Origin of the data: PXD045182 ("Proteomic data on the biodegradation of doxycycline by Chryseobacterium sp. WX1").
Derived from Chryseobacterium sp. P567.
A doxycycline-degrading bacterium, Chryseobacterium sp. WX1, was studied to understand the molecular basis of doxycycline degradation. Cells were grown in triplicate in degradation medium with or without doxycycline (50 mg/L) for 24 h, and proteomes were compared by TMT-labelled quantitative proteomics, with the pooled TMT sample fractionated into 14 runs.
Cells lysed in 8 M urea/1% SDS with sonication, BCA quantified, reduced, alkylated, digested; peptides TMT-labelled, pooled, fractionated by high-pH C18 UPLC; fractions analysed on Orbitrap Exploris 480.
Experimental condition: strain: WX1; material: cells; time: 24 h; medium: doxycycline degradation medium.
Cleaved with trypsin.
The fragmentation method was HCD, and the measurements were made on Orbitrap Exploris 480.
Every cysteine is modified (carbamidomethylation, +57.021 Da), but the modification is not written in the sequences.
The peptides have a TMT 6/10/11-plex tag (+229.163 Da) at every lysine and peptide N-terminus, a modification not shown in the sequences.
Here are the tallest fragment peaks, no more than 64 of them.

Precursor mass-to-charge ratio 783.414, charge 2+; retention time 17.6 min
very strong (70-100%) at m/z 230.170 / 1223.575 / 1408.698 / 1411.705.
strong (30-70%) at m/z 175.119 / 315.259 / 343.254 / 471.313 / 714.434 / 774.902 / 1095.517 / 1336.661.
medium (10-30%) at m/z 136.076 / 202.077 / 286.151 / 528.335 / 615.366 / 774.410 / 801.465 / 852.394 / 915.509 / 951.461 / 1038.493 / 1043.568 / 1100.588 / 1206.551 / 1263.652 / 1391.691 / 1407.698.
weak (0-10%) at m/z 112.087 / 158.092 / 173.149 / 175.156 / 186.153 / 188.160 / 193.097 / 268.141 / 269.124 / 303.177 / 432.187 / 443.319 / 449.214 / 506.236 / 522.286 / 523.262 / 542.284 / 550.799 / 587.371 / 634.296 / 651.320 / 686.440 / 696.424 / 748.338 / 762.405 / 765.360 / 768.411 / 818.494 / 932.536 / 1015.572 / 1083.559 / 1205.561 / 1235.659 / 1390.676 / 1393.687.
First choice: LQGSVSNQGYQR, very strong
Modifications: only the fixed ones
Backbone bonds with an ion: 11 of 11
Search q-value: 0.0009
Precursor neutral mass: 1564.813 Da
Specificity: one end was not made by the enzyme
Fragment assignments:
m/z 230.170: cleaved tag
m/z 1223.575: y11+
m/z 343.254: b1+
m/z 1095.517: y10+
m/z 175.119: y1+
m/z 774.902: p-NH3++
m/z 315.259: a1+
m/z 471.313: b2+
m/z 714.434: b5+
m/z 615.366: b4+
m/z 136.076: immonium Y
m/z 1100.588: b9+
m/z 801.465: b6+
m/z 915.509: b7+
m/z 774.410: p-H2O++
m/z 286.151: y2-NH3+
m/z 1043.568: b8+
m/z 852.394: y7+
m/z 1206.551: y11-NH3+
m/z 1263.652: b10+
m/z 1038.493: y9+
m/z 951.461: y8+
m/z 528.335: b3+
m/z 686.440: a5+
m/z 523.262: y4+
m/z 158.092: y1-NH3+
m/z 651.320: y5+
m/z 765.360: y6+
m/z 1235.659: a10+
m/z 748.338: y6-NH3+
m/z 587.371: a4+
m/z 1205.561: y11-H2O+
m/z 449.214: y3-NH3+
m/z 1083.559: b9-NH3+
m/z 443.319: a2+
m/z 303.177: y2+
m/z 112.087: immonium R-NH3
m/z 1015.572: a8+
m/z 634.296: y5-NH3+
m/z 696.424: b5-H2O+
m/z 506.236: y4-NH3+